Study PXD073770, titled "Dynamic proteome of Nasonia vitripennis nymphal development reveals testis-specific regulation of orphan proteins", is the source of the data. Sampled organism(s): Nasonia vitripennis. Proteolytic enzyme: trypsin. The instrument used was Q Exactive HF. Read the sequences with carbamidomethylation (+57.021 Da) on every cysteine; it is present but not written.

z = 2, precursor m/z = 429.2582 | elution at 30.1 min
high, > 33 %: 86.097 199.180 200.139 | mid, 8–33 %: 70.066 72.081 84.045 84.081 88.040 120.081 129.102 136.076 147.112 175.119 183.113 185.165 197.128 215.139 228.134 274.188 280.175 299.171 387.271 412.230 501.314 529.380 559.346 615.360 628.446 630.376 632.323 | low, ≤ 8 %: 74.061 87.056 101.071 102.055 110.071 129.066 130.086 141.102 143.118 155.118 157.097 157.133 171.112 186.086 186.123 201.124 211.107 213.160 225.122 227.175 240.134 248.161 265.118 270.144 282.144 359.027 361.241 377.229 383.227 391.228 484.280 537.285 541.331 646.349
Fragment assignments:
86.097 → L/I immonium
200.139 → a2
228.134 → b2
197.128 → TI-H2O internal
129.102 → y1-H2O
559.346 → y5
215.139 → TI internal
70.066 → P immonium
630.376 → y6
84.081 → K-NH3 immonium
147.112 → y1
280.175 → y5 2+
299.171 → b3
87.056 → a1
282.144 → b3-NH3
248.161 → y2
130.086 → y1-NH3
211.107 → b2-NH3
383.227 → LAPT internal
361.241 → y3
74.061 → T immonium
270.144 → APT internal
541.331 → y5-H2O
ID: NLAPTITK
How sure: 98%
Chemical formula: C38H68N10O12 | Theoretical neutral mass: 856.5018 Da | Precursor mass error: +0.0 ppm | Cleavages seen: 5 of 7 | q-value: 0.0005